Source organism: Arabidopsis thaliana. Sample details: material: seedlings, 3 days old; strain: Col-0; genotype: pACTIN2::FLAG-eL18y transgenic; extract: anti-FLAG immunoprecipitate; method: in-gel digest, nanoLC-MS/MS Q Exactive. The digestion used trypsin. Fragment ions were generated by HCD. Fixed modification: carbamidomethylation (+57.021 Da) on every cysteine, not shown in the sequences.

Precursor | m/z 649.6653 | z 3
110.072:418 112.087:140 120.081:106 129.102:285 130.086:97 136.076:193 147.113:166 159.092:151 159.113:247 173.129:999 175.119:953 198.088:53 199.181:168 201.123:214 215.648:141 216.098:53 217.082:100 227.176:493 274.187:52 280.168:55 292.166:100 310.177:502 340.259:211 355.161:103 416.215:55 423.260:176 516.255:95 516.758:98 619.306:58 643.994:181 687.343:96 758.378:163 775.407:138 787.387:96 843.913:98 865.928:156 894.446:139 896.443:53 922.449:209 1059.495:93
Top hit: no peptide assigned